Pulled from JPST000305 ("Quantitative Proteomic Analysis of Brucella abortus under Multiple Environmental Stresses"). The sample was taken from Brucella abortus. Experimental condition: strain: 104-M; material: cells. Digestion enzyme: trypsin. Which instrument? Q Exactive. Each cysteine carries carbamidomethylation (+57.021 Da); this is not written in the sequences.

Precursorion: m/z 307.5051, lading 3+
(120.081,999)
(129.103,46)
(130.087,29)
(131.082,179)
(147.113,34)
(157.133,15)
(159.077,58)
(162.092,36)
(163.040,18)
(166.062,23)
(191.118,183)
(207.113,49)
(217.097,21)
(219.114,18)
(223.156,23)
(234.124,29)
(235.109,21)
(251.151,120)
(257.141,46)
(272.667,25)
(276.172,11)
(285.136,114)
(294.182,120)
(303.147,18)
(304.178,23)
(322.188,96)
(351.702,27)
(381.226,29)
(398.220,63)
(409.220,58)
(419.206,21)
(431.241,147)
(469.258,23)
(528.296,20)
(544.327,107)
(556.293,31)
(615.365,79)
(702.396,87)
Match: AFSALHFK (prob. 99%)
Formula: C45H65N11O10 | Monoisotopic mass: 919.4916 Da | Protein match: PepS, aminopeptidase (pepS, Q57AB6) | Neutral mass: 919.493 Da | Order not fixed by the main ion series: A1-F2
Assigned peaks: 120.08 (imm. F), 129.10 (y1-H2O), 130.09 (y1-NH3), 131.08 (SA-CO internal), 147.11 (y1), 159.08 (SA internal), 191.12 (a2), 207.11 (FS-CO internal), 217.10 (FS-H2O internal), 219.11 (b2), 223.16 (LH-CO internal), 235.11 (FS internal), 251.15 (LH internal), 257.14 (HF-CO internal), 272.67 (y4^2), 276.17 (y2-H2O), 285.14 (HF internal), 294.18 (y2), 322.19 (ALH internal), 351.70 (y6^2), 398.22 (LHF internal), 409.22 (SALH internal), 431.24 (y3), 469.26 (ALHF internal), 544.33 (y4), 615.37 (y5), 702.40 (y6)